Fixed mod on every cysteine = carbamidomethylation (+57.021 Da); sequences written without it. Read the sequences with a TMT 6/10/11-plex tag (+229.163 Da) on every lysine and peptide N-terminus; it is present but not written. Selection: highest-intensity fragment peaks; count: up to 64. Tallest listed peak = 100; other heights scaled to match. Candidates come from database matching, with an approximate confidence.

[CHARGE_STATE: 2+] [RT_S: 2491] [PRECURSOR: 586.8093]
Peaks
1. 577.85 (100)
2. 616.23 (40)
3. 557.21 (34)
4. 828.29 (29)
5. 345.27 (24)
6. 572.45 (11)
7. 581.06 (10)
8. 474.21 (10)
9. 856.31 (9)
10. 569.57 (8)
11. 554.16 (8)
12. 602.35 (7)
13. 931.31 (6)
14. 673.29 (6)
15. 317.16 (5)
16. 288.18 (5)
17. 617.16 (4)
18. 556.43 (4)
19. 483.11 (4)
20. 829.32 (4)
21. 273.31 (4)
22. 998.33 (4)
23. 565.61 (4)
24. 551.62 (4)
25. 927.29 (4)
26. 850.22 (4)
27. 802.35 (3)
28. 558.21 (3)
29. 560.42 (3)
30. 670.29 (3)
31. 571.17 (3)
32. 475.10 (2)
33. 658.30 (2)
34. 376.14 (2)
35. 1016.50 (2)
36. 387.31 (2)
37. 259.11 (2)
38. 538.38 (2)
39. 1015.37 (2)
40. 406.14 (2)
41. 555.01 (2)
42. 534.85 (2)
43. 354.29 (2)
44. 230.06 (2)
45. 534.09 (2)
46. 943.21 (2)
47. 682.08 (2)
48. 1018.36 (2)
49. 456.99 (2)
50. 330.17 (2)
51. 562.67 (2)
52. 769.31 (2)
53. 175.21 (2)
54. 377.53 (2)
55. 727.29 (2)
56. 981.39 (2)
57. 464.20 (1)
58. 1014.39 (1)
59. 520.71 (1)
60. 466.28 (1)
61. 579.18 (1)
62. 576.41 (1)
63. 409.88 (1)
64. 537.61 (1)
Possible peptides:
- DPDLGEAAR: almost certain, 99%
Calculated mass: 1171.6036 Da; Error: +0.4 ppm; Backbone bonds with an ion: 6 of 8; Precursor neutral mass: 1171.604 Da; Residues whose order the peaks leave open: P2-D3, G5-E6
Matched peaks: p-H2O 2+ 577.85, y6 616.23, b3 557.21, y8 828.29, b1 345.27, b6 856.31, y6 isotope 617.16, y8 isotope 829.32, b8 998.33, b7 927.29, b3 isotope 558.21, b4 670.29

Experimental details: Taxon: Mus musculus. Enzymatic digestion was performed using trypsin. How were the ions fragmented? By CID. Fragments were measured at unit resolution, so match them within 0.5 m/z.